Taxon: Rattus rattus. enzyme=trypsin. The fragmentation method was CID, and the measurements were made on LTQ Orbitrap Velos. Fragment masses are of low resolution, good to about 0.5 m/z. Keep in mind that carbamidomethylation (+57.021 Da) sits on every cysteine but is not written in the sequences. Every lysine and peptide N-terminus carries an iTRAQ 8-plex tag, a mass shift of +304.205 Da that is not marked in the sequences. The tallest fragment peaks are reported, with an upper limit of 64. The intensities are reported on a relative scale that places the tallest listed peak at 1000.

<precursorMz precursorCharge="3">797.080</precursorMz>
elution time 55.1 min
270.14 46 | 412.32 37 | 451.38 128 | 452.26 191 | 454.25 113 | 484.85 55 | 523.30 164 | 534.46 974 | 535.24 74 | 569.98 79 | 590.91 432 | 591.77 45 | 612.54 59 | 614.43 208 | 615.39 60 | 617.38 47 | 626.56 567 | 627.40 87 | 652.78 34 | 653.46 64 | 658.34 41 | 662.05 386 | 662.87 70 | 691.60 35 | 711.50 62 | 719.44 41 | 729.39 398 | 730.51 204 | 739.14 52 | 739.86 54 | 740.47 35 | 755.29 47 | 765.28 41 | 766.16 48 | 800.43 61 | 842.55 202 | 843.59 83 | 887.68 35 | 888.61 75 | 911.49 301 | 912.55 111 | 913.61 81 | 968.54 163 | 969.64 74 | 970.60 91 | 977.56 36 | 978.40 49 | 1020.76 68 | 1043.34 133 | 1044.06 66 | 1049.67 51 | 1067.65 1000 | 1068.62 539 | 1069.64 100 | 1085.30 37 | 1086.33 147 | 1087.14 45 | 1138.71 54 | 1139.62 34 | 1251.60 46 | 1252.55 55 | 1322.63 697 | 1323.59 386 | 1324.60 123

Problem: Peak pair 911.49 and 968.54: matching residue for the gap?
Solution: A gap of 57.05 fits glycine (G), residue mass 57.02.

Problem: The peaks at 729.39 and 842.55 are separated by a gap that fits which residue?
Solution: The residue mass of leucine or isoleucine (L/I) is 113.08, which matches the gap of 113.16.

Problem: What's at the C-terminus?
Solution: Lysine, written K.

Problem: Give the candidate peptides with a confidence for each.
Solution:
  M[+15.9949]APYQGPDAAPGALDYK (very high)

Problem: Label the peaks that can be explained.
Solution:
ion	m/z
y1	451.38
y2	614.43
y3	729.39
y4	842.55
y5	913.61
y6	970.60
y7	1067.65
y7^2	534.46
y8	1138.71
y8^2	569.98
y12^2	739.86
b1	452.26
b2	523.30
b5	911.49
b6	968.54
b8^2	590.91
b9	1251.60
b9^2	626.56
b10	1322.63
b10^2	662.05
b12^2	739.14
b15^2	888.61
y7-H2O	1049.67
b9-H2O^2	617.38
y2 iso1	615.39
y3 iso1	730.51
y4 iso1	843.59
b5 iso1	912.55
y7 iso1	1068.62
y8 iso1	1139.62
b10 iso1	1323.59

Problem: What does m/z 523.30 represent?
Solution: The m/z 523.30 peak is b2, meaning the first 2 residues (MA), charge 1+.

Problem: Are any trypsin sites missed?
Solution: Missed sites: 0.